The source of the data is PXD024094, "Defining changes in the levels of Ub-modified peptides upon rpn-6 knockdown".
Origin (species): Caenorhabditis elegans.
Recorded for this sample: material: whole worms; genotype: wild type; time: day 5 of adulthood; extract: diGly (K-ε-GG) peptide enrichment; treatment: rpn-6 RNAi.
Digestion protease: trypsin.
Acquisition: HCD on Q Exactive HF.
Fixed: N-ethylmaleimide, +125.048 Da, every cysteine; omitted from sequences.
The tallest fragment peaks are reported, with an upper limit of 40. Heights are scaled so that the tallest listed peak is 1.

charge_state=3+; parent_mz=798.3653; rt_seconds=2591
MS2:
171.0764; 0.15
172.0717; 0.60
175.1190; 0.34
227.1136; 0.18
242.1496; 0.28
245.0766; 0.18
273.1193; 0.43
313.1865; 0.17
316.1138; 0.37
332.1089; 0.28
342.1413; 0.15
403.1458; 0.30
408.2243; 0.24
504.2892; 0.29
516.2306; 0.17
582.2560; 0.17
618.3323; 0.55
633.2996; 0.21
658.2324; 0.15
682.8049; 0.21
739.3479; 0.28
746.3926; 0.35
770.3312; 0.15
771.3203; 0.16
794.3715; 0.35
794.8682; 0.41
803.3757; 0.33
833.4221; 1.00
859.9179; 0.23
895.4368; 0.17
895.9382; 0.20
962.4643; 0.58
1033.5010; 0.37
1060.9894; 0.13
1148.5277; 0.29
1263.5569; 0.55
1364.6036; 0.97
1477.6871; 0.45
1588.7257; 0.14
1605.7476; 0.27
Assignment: GNTSDEAIQLTDDAESQNSK[GG]R, probability 99%
Mods: a diglycine remnant of ubiquitin on K20 | Mass error: +0.1 ppm | Bonds covered: 16 of 20 | From protein: Serine incorporator 1 (CELE_Y57E12AL.1, H2KZT9) | Residues: 353-373 | Taxon: Caenorhabditis elegans | Residues the ladder does not order: G1-N2, S4-E6, S19-K20
Fragment matches: 833.4221 y6, 1364.6036 y11, 172.0717 b2, 962.4643 y7, 1263.5569 y10, 618.3323 y4, 1477.6871 y12, 273.1193 b3, 794.8682 y13-NH3++, 1033.5010 y8, 316.1138 internal DEA, 746.3926 y5, 794.3715 y13-H2O++, 175.1190 y1, 803.3757 y13++, 403.1458 internal SDEA, 504.2892 y3, 1148.5277 y9, 242.1496 internal IQ, 332.1089 internal SDE, 739.3479 y12++, 1605.7476 y13, 859.9179 y14++, 682.8049 y11++, 895.9382 y15++ 13C, 245.0766 internal DE, 313.1865 internal AIQ, 895.4368 y15++, 771.3203 b8-NH3, 658.2324 b7-NH3, 342.1413 b4-H2O, 770.3312 b8-H2O, 1588.7257 y13-NH3, 1060.9894 y18++